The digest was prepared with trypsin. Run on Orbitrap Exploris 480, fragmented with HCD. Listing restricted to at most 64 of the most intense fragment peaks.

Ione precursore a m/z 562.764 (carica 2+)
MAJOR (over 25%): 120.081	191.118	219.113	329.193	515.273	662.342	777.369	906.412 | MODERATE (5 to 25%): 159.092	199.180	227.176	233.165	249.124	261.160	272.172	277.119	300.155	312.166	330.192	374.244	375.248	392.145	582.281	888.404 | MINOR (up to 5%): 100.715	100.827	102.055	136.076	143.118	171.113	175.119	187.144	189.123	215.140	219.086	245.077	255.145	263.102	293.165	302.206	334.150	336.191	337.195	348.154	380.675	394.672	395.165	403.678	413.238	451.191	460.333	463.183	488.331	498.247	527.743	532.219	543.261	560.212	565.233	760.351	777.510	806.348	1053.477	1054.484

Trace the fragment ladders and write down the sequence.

The precursor sits at m/z 562.764 with charge 2+, so the neutral mass is 1123.513 Da.

y series, reading in from the C-terminus, initial value water plus a proton (19.018):
y1 175.119: +156.101 = R
y2 272.172: +97.053 = P
y3 329.193: +57.021 = G
y4 515.273: +186.080 = W
y5 662.342: +147.069 = F
y6 777.369: +115.027 = D
y7 906.412: +129.043 = E
y8 1053.477: +147.065 = F
Interval from the last y ion to the full peptide (MH+): 71.04 = A

b ladder as read from the N-terminus, with a proton (1.007) as the base:
b2 219.113: +218.106 = possibly A + F (order not shown)
b3 348.154: +129.041 = E
b4 463.183: +115.029 = D

The spectrum matches AFEDFWGPR, whose calculated mass is 1123.509 Da.

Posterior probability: 99%
Assigned peaks: imm. E (102.055); imm. F (120.081); imm. W (159.092); y1 (175.119); a2 (191.118); b2 (219.113); internal ED (245.077); internal FE-CO (249.124); y2-NH3 (255.145); internal DF (263.102); y2 (272.172); internal FE (277.119); y3-NH3 (312.166); y3 (329.193); b3 (348.154); y6-NH3^2+ (380.675); internal FED (392.145); b4 (463.183); y4-NH3 (498.247); y4 (515.273); y5 (662.342); y6 (777.369); y7-H2O (888.404); y7 (906.412); y8 (1053.477); y8 isotope (1054.484)